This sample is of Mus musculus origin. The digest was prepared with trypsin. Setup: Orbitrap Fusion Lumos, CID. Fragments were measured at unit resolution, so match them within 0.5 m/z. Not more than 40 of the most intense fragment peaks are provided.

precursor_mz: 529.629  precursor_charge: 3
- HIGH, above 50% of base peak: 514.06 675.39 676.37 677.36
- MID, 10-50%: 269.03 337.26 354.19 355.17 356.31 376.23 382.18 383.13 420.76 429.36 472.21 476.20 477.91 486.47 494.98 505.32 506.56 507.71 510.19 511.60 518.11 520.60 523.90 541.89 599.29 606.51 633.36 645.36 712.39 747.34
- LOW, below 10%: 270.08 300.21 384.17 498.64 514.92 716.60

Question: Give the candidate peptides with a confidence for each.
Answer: [TMT6plex]-MTHLQNQEK[TMT6plex]
Reliability: firm
Competing matches: none close

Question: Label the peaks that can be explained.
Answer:
b3++ 300.21
y1 376.23
b5++ 420.76
b6++ 477.91
y6++ 494.98
y2 505.32
precursor-H2O+++ 523.90
b7++ 541.89
b3 599.29
b8++ 606.51
y3 633.36
b4 712.39
y4 747.34

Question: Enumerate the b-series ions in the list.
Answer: b3, b4, b5, b6, b7 and b8.

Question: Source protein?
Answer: Pericentrin (Pcnt, P48725), residues 2171 to 2179.

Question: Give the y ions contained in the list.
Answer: y1, y2, y3, y4 and y6.

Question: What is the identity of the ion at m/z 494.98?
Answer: m/z 494.98 is assigned as y6++, that is, the last 6 residues (LQNQEK), charge 2+.